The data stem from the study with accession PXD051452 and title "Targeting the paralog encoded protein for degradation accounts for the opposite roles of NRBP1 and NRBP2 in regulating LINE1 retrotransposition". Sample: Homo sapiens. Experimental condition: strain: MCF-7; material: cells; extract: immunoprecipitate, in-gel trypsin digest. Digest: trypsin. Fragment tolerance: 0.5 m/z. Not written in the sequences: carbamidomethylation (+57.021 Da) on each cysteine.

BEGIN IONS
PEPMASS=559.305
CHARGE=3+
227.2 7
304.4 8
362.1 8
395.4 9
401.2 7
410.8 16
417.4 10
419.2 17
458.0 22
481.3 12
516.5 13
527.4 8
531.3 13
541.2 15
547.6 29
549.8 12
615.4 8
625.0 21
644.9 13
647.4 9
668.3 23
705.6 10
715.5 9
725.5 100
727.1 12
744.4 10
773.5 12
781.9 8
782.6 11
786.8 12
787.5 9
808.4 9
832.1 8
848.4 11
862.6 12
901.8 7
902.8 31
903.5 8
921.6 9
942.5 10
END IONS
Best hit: [Delta:H(2)C(2)]-ISDSEGFKANLSLLR
ID confidence: 75%
Precursor neutral mass: 1674.893 Da
Fragment ions:
m/z 227.2: b2
m/z 458.0: y8²⁺
m/z 481.3: b9²⁺
m/z 531.3: y9²⁺
m/z 668.3: y12²⁺
m/z 715.5: y6
m/z 725.5: y13²⁺